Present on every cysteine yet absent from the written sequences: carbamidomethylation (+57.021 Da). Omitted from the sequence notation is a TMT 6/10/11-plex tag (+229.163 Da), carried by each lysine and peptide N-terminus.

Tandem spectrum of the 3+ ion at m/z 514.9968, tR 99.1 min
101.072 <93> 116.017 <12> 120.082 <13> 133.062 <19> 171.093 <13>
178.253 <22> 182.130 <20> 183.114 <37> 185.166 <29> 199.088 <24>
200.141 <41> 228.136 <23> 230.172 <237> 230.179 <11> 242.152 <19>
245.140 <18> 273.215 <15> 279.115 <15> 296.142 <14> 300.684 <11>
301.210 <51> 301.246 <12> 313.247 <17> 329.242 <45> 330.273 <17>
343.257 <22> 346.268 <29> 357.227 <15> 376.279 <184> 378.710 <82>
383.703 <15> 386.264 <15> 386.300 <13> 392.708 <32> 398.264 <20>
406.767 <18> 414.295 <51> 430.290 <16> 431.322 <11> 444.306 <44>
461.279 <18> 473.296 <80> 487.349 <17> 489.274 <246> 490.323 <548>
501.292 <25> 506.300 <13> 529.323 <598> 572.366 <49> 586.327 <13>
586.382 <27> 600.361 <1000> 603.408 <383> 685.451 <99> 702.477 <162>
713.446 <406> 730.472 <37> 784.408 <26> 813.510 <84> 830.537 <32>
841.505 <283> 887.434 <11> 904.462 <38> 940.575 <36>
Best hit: ALDAIQVLNK
Confidence: high, 99%
Modifications: only the fixed ones
Calculated monoisotopic mass: 1541.9547 Da
Precursor mass error: +9.0 ppm
Matched intensity: 80%
Backbone bonds with an ion: 9 of 9
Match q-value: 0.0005
Residues the ladder does not order: none
Marked peaks: y1 (376.28), y2 (490.32), y3 (603.41), y4 (702.48), y5 (830.54), b1 (301.21), b2 (414.30), b3 (529.32), b4 (600.36), b5 (713.45), b6 (841.51), b7 (940.58), y2-17 (473.30), y3-17 (586.38), y4-17 (685.45), y5-17 (813.51), a1 (273.22), a2 (386.30), a4 (572.37), internal QV-28 (200.14), internal QV (228.14), internal IQ (242.15), imm(Q) (101.07), intact tag (230.17)

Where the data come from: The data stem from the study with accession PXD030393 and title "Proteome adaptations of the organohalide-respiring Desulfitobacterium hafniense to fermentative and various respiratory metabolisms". Sampled organism(s): Desulfitobacterium hafniense DCB-2. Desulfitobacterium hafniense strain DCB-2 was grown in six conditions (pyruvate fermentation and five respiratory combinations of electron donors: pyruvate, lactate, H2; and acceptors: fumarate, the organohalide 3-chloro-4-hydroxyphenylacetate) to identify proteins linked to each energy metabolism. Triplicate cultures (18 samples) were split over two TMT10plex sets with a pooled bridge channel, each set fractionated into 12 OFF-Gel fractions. Proteolysis was carried out with trypsin. Data were collected with HCD fragmentation on Orbitrap Fusion Lumos.